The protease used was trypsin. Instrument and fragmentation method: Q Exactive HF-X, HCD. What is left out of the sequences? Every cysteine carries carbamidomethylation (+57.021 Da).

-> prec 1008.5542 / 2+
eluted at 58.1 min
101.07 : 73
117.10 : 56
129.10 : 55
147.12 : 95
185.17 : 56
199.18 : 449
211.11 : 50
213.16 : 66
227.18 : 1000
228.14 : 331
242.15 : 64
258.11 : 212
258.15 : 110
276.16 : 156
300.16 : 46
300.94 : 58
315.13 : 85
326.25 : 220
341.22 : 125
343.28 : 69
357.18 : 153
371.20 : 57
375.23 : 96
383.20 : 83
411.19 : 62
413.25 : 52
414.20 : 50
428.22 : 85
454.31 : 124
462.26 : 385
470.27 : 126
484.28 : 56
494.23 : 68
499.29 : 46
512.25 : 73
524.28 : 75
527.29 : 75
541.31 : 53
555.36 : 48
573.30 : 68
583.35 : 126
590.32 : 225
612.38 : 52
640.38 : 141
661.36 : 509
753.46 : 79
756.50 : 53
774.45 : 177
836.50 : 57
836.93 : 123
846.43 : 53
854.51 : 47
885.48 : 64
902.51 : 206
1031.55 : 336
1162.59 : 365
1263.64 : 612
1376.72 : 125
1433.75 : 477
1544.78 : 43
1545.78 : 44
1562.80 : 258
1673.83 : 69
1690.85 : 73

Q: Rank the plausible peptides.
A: ILVQEGLTMEQIAQSVEK (prob. 0.99)

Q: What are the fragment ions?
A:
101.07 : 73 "immonium Q"
117.10 : 56 "unknown"
129.10 : 55 "y1-H2O"
147.12 : 95 "y1"
185.17 : 56 "internal LV-CO"
199.18 : 449 "a2"
211.11 : 50 "unknown"
213.16 : 66 "internal LV"
227.18 : 1000 "b2"
228.14 : 331 "internal VQ"
242.15 : 64 "internal QI"
258.11 : 212 "internal QE"
258.15 : 110 "y2-H2O"
276.16 : 156 "y2"
300.16 : 46 "internal EGL"
300.94 : 58 "unknown"
315.13 : 85 "internal QEG"
326.25 : 220 "b3"
341.22 : 125 "internal LVQ"
343.28 : 69 "unknown"
357.18 : 153 "internal VQE"
371.20 : 57 "internal EQI"
375.23 : 96 "y3"
383.20 : 83 "unknown"
411.19 : 62 "unknown"
413.25 : 52 "unknown"
414.20 : 50 "unknown"
428.22 : 85 "internal QEGL"
454.31 : 124 "b4"
462.26 : 385 "y4"
470.27 : 126 "internal LVQE"
484.28 : 56 "unknown"
494.23 : 68 "unknown"
499.29 : 46 "unknown"
512.25 : 73 "unknown"
524.28 : 75 "unknown"
527.29 : 75 "unknown"
541.31 : 53 "unknown"
555.36 : 48 "unknown"
573.30 : 68 "y5-NH3"
583.35 : 126 "b5"
590.32 : 225 "y5"
612.38 : 52 "a6"
640.38 : 141 "b6"
661.36 : 509 "y6"
753.46 : 79 "b7"
756.50 : 53 "unknown"
774.45 : 177 "y7"
836.50 : 57 "b8-H2O"
836.93 : 123 "y15-H2O++"
846.43 : 53 "unknown"
854.51 : 47 "b8"
885.48 : 64 "y8-NH3"
902.51 : 206 "y8"
1031.55 : 336 "y9"
1162.59 : 365 "y10"
1263.64 : 612 "y11"
1376.72 : 125 "y12"
1433.75 : 477 "y13"
1544.78 : 43 "y14-H2O"
1545.78 : 44 "y14-NH3"
1562.80 : 258 "y14"
1673.83 : 69 "y15-NH3"
1690.85 : 73 "y15"

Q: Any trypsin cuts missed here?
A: Missed sites: 0.